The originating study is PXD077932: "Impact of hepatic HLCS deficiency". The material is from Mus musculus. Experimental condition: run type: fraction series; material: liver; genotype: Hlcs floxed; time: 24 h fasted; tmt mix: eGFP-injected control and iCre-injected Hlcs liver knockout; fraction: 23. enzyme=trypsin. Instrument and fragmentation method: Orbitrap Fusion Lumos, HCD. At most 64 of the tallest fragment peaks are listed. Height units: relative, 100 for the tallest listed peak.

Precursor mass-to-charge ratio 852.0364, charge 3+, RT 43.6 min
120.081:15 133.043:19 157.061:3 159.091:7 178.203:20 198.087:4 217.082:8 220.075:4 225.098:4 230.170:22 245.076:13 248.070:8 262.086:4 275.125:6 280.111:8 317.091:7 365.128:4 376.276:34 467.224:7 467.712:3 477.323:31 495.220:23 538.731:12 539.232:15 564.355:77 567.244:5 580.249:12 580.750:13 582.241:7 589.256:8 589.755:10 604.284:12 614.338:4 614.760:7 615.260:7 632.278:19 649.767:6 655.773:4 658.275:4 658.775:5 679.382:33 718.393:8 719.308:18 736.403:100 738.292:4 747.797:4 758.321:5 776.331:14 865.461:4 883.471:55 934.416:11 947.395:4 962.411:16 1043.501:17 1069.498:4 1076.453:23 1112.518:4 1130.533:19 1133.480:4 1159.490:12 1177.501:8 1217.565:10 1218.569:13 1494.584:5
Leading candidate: DELHHSGWNTC(cam)SSC(cam)FGDSTK(tmt)
Match confidence: 99%
Mods: carbamidomethylation on C11, carbamidomethylation on C14 and a TMT 6/10/11-plex tag on K20; Elemental formula: C103[13C]4H157N30[15N]O38S2; Calculated monoisotopic mass: 2553.0852 Da; Bond coverage: 17 of 19; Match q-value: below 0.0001; Residues whose order the peaks leave open: D1-E2, L3-H4
Fragment assignments:
120.081  F immonium
133.043  C(cam) immonium
159.091  W immonium
217.082  a2
220.075  C(cam)S-CO internal
225.098  HS internal
230.170  cleaved tag
245.076  b2
248.070  C(cam)S internal
262.086  TC(cam) internal
275.125  HH internal
365.128  C(cam)FG internal
376.276  y1
467.224  a4
477.323  y2
495.220  b4
538.731  b9++
539.232  b9++ 13C
564.355  y3
580.249  b10-H2O++
580.750  b10-H2O++ 13C
589.256  b10++
589.755  b10++ 13C
604.284  a5
632.278  b5
679.382  y4
718.393  y5-H2O
719.308  b6
736.403  y5
758.321  b7-H2O
776.331  b7
865.461  y6-H2O
883.471  y6
934.416  a8
962.411  b8
1043.501  y7
1076.453  b9
1112.518  y8-H2O
1130.533  y8
1159.490  b10-H2O
1177.501  b10
1217.565  y9
1218.569  y9 13C